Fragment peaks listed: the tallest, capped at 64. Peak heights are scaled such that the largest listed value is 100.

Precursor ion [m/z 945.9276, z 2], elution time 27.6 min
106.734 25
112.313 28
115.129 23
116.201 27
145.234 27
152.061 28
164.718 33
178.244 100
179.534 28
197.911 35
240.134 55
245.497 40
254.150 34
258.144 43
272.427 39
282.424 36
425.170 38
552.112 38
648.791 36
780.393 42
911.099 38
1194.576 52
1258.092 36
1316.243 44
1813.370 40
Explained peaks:
- y6, 780.393
- b3 +ISG, 258.144
- b3-H2O, 240.134
Rank 1: ISGM(+15.99)IDESFDTEQM(+15.99)KK - weak, 60%

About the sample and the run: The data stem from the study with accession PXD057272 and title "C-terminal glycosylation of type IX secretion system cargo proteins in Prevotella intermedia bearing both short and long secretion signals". Source organism: Prevotella intermedia ATCC 25611 = DSM 20706. Sample details: strain: ATCC 25611; medium: brain-heart infusion and tryptic soy broth with hemin, vitamin K and cysteine; time: 24 h growth. Enzymatic digestion was performed using trypsin. Mass spectrometer: Orbitrap Fusion Lumos.